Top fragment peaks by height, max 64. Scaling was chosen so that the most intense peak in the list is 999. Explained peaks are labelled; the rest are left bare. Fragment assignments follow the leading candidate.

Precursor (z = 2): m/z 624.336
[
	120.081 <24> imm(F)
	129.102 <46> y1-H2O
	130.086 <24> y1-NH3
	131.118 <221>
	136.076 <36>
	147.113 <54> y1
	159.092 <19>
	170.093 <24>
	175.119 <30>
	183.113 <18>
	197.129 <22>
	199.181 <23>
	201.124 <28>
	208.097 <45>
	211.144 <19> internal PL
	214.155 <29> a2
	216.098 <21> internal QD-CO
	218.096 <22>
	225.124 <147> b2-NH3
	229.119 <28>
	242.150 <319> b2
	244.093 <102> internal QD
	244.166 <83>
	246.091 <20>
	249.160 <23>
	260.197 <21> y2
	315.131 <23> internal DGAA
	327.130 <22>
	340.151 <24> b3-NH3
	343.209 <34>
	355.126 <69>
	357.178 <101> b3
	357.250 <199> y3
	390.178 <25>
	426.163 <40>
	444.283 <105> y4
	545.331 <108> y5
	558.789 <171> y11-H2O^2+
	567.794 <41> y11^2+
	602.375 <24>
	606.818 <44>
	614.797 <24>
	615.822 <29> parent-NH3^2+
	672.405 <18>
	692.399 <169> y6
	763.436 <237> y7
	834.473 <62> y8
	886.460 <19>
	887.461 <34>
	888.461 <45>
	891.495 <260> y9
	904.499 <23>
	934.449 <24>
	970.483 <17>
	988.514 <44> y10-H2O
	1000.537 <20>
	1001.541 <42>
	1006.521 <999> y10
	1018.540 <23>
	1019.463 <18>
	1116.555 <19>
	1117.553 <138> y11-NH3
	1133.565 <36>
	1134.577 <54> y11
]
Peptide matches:
  LQDGAAFTSPLK, high
Molecular formula: C56H90N14O18
Source protein: Peroxisomal acyl-coenzyme A oxidase 3 (Acox3, A0A9J7EZI5)
Position in protein: 575-586
Taxon: Cricetulus griseus
Precursor neutral mass: 1246.657 Da

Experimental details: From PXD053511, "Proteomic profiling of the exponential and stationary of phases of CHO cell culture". Origin (species): Cricetulus griseus. Cells treated briefly with cycloheximide, pelleted, RIPA lysis with sonication, semi-automated SP3 tryptic digestion; nano-LC C18 (50 cm PepMap) 140 min gradient, Orbitrap Eclipse positive-mode DDA with HCD, Orbitrap MS2. Proteins were subjected to digestion with trypsin. Spectra were recorded on Orbitrap Eclipse using HCD fragmentation.